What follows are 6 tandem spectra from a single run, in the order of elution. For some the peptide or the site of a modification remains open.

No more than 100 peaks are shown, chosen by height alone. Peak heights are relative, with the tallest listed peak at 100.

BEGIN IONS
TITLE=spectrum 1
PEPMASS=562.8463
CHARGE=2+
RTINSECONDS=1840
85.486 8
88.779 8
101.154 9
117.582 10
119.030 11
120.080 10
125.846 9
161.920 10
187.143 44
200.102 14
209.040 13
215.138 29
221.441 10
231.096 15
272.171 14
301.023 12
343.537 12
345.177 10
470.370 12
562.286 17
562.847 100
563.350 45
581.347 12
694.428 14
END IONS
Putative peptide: TLAQLAVRPR
Confidence: 60%
Alternatives: other, 40%
Interpreted peaks: 562.847 p++, 563.350 p++ 13C, 187.143 a_2, 215.138 b_2, 694.428 y_6-NH3, 272.171 y_2, 581.347 y_5-NH3

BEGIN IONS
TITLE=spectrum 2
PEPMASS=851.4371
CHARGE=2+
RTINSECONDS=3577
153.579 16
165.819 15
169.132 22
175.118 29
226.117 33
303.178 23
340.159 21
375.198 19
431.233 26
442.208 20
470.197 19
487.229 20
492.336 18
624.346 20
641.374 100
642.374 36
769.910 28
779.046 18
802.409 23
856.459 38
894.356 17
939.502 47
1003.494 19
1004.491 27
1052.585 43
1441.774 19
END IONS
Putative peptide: VPGANFLM(ox)SQPIQQR
Confidence: 90%
Modifications: oxidation on M8
Precursor error: -4.2 ppm
Bond coverage: 6 of 14
Species: Nitrospira moscoviensis
Interpreted peaks: 641.374 y_5, 939.502 y_8-CH4SO, 1052.585 y_9-CH4SO, 856.459 y_7, 642.374 y_5 13C, 226.117 QP internal, 175.118 y_1, 431.233 y_3, 303.178 y_2, 169.132 a_2, 340.159 PGAN internal, 487.229 PGANF internal, 624.346 y_5-NH3, 375.198 NFL internal, 1003.494 y_8

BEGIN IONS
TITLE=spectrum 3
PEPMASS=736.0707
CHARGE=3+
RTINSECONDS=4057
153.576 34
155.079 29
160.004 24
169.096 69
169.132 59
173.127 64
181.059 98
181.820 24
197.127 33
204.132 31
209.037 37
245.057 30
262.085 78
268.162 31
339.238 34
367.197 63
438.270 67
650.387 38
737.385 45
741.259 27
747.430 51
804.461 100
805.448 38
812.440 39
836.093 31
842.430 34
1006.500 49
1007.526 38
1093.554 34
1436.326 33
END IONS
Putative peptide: APVVAMHTAAGPVTVGPALVYGK
Confidence: 90%
Modifications: none
Precursor error: -3.5 ppm
Bond coverage: 9 of 22
Species: Nitrospira moscoviensis
Interpreted peaks: 804.461 y_8, 169.096 b_2, 438.270 b_5, 367.197 y_3, 747.430 y_7, 1006.500 b_11, 650.387 y_6, 268.162 b_3, 204.132 y_2

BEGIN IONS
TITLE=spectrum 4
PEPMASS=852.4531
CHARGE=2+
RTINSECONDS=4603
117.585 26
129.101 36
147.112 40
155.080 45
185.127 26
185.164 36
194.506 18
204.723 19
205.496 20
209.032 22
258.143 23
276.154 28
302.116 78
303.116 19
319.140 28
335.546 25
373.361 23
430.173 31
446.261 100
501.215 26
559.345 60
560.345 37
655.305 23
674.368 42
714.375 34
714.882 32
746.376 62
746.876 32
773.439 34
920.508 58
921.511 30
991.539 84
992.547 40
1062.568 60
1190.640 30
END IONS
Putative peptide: VLPGM(ox)QAAFVDIGLEK
Confidence: 98%
Modifications: oxidation on M5
Precursor error: -2.8 ppm
Bond coverage: 11 of 15
Species: Nitrospira moscoviensis
Interpreted peaks: 446.261 y_4, 991.539 y_9, 302.116 PGM(ox) internal, 746.376 y_14++, 1062.568 y_10, 559.345 y_5, 920.508 y_8, 155.080 PG internal, 674.368 y_6, 147.112 y_1, 992.547 y_9 13C, 560.345 y_5 13C, 185.164 a_2, 129.101 y_1-H2O, 773.439 y_7, 714.375 y_14-CH4SO++, 714.882 y_14-CH4SO++ 13C, 746.876 y_14++ 13C, 430.173 PGM(ox)Q internal, 1190.640 y_11, 921.511 y_8 13C, 276.154 y_2, 258.143 y_2-H2O

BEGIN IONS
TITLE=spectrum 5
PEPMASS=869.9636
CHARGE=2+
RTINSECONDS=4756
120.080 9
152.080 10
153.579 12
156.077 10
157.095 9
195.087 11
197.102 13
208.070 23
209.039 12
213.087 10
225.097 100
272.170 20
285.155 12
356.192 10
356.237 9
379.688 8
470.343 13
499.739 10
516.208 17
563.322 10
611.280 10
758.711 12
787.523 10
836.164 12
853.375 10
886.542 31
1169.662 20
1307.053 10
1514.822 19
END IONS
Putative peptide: SHPDTAMLPIIMLTAK
Confidence: 60%
Alternatives: other, 40%
Interpreted peaks: 225.097 b_2, 886.542 y_8, 1514.822 y_14, 516.208 PDTAM internal, 197.102 a_2, 563.322 y_5, 853.375 b_8

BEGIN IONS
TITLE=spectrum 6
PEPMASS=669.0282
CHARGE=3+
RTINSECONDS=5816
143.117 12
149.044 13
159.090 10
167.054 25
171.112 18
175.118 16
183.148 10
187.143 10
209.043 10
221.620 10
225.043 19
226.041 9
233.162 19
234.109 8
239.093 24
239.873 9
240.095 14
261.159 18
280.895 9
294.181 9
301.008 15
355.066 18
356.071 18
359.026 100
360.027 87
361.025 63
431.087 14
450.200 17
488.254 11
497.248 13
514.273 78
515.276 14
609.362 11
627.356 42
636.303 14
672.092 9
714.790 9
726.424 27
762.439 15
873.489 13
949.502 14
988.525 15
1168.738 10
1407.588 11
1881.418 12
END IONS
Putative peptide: IYGGPLTTTIDFVLPNQR
Confidence: 90%
Modifications: none
Precursor error: -2.6 ppm
Bond coverage: 7 of 17
Species: Nitrospira moscoviensis
Interpreted peaks: 514.273 y_4, 627.356 y_5, 726.424 y_6, 175.118 y_1, 988.525 y_8, 515.276 y_4 13C, 497.248 y_4-NH3, 873.489 y_7, 488.254 b_5

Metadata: Organism: Nitrospira moscoviensis. The sample: run type: fraction series; strain: M-1; genome: NZ_CP011801.1; material: cells; medium: NOB mineral salts medium with nitrite; setting: membrane bioreactor, steady state; extract: soluble protein fraction, high pH reversed-phase fractionated; fraction: high pH fraction 7. Digested with trypsin. These spectra were measured on Q Exactive.